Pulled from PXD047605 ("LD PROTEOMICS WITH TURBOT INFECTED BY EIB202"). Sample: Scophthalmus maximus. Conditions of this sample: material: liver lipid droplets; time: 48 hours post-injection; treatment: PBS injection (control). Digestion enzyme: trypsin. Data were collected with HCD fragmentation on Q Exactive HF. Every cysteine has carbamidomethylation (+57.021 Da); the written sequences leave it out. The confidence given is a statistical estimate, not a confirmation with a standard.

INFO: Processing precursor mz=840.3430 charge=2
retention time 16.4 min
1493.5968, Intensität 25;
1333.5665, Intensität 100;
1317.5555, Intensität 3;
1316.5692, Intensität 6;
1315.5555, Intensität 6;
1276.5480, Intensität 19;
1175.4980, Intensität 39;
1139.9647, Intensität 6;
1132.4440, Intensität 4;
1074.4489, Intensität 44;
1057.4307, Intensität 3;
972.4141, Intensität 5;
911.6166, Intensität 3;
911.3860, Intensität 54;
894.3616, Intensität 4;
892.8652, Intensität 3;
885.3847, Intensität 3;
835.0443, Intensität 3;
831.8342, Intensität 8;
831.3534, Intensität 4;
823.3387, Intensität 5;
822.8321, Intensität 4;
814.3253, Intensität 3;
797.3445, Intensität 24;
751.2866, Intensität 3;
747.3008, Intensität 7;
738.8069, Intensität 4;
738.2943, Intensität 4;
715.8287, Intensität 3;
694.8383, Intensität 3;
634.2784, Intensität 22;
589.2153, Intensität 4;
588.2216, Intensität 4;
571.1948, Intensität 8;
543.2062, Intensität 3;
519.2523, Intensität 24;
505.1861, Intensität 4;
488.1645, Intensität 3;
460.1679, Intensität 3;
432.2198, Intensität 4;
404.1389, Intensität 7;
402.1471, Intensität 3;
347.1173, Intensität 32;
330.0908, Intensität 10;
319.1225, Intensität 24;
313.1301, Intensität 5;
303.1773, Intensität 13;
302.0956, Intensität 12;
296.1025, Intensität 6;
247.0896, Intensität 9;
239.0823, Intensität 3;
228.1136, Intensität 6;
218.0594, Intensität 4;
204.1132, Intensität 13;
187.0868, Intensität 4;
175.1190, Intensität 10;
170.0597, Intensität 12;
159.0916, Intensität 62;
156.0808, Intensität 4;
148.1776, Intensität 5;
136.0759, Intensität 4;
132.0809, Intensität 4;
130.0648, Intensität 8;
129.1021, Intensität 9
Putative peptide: WCGTTYNYDSEQR (0.99)
PTMs: only the fixed ones
Error: +1.9 ppm
Explained intensity: 75%
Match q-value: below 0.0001
Measured neutral mass: 1678.671 Da
Residues whose order the peaks leave open: none
Peak identities: Y immonium = 136.0759, W immonium = 159.0916, y1 = 175.1190, int CG = 218.0594, y2 = 303.1773, a2 = 319.1225, b2 = 347.1173, b3 = 404.1389, y3 = 432.2198, int DSEQ = 460.1679, b4 = 505.1861, y4 = 519.2523, b5-H2O = 588.2216, y5 = 634.2784, y12-H2O++ = 738.2943, y12++ = 747.3008, b6-H2O = 751.2866, y6 = 797.3445, p-NH3++ = 831.8342, y7-NH3 = 894.3616, y7 = 911.3860, y8-NH3 = 1057.4307, y8 = 1074.4489, y9 = 1175.4980, y10 = 1276.5480, y11-H2O = 1315.5555, y11-H2O iso1 = 1316.5692, y11 = 1333.5665, y12 = 1493.5968